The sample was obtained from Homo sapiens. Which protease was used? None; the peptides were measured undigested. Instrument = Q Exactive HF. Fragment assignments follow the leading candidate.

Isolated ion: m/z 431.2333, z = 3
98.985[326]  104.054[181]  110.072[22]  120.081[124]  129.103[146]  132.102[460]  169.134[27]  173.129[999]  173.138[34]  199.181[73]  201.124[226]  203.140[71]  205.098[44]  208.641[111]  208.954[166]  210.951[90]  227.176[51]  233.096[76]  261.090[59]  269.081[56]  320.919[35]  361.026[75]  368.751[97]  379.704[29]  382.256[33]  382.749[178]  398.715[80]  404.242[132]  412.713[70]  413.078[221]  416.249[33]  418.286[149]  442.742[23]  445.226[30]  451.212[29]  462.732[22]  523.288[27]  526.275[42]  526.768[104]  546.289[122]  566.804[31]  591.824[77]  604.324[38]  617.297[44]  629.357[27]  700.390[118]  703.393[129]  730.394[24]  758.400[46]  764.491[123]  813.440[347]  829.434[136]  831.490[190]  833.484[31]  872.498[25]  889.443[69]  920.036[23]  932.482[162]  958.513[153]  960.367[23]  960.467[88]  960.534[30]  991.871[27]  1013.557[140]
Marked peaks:
132.102 → y1
203.140 → y2
604.324 → y5
703.393 → y6
831.490 → y7
416.249 → y7^2
960.534 → y8
546.289 → y9^2
201.124 → b2
958.513 → b8
173.129 → a2
104.054 → immonium M
Hits:
* SLMEKVRNMAL, confident, 99%
Mods: none
Calculated mass: 1290.6788 Da
Mass error: -0.6 ppm
Matched intensity: 38%
Bond coverage: 8 of 10
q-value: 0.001
Protein match: DENN domain-containing protein 1A (DENND1A, Q8TEH3)
Protein positions: 252-262
Protein's organism: Homo sapiens
Precursor neutral mass: 1290.678 Da